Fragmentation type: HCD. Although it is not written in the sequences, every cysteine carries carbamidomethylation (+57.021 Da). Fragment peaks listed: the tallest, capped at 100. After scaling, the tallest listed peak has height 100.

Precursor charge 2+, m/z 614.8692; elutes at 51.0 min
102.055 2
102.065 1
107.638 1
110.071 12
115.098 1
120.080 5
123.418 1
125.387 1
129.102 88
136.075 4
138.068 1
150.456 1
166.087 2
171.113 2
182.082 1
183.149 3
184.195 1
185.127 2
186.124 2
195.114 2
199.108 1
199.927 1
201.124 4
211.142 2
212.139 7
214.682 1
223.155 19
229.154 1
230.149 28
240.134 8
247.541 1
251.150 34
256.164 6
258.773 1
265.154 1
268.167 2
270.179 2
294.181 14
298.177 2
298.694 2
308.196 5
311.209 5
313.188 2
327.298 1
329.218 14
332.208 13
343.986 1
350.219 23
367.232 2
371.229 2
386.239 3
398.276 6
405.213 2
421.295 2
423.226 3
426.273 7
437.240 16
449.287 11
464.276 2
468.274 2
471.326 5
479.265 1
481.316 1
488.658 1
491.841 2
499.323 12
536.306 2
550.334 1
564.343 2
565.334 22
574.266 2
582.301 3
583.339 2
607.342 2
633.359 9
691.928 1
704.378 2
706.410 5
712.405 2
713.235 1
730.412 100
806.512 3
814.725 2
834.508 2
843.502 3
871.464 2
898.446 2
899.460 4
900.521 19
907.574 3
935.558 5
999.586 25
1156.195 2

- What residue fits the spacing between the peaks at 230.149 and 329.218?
  Gap of 99.069 observed, consistent with residue mass 99.068 for valine (V).

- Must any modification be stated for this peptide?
  No modification to report.

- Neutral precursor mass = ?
  Taking the proton mass 1.00728 off the m/z and then multiplying by 2 gives 1227.724 Da.

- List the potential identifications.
  TKVGLPPLEKF
Reliability: secure
Alternatives: none found

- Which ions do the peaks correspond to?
  102.055 [E immonium], 120.080 [F immonium], 166.087 [y1], 171.113 [internal GL], 183.149 [internal LP-CO], 195.114 [internal PP], 211.142 [internal LP], 212.139 [b2-H2O], 230.149 [b2], 268.167 [internal GLP], 270.179 [internal VGL], 294.181 [y2], 298.694 [b6^2], 308.196 [internal LPP], 311.209 [b3-H2O], 329.218 [b3], 367.232 [internal VGLP], 371.229 [internal LEK], 386.239 [b4], 398.276 [internal KVGL], 405.213 [y3-H2O], 423.226 [y3], 437.240 [internal PPLE], 471.326 [a5], 481.316 [b5-H2O], 499.323 [b5], 536.306 [y4], 564.343 [y10^2], 565.334 [internal PPLEK], 633.359 [y5], 712.405 [y6-H2O], 730.412 [y6], 806.512 [b8], 843.502 [y7], 900.521 [y8], 935.558 [b9], 999.586 [y9]

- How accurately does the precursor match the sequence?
  A theoretical m/z of 614.8686 puts the error at +0.9 ppm.

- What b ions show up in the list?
  b2, b3, b4, b5, b6, b8 and b9.

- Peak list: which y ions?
  y1, y2, y3, y4, y5, y6, y7, y8, y9 and y10.